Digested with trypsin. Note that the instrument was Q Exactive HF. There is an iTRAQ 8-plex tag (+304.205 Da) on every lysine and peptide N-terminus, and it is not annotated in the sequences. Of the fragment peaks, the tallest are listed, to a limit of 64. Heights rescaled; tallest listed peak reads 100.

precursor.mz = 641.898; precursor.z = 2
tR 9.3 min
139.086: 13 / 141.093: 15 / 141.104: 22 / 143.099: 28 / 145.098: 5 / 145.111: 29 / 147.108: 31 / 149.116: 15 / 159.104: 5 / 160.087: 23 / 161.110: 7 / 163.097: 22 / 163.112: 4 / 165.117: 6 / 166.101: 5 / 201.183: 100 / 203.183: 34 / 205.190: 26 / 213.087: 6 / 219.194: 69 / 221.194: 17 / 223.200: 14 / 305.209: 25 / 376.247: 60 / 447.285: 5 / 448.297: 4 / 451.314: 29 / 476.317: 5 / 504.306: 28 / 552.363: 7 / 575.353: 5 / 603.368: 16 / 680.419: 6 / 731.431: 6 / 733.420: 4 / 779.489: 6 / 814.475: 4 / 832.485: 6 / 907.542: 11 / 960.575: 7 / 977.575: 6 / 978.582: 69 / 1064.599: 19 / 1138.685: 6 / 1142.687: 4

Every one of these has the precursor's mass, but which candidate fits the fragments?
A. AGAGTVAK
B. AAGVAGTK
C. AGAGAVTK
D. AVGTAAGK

Chosen: B (AAGVAGTK). Matched b and y ions: 6 for A, 11 for B, 8 for C and 4 for D.

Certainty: 99%
Fragment matches: 305.209 cleaved tag; 376.247 b1; 447.285 b2; 451.314 y1; 504.306 b3; 552.363 y2; 603.368 b4; 680.419 y4; 731.431 b6; 779.489 y5; 814.475 b7-H2O; 832.485 b7; 907.542 y7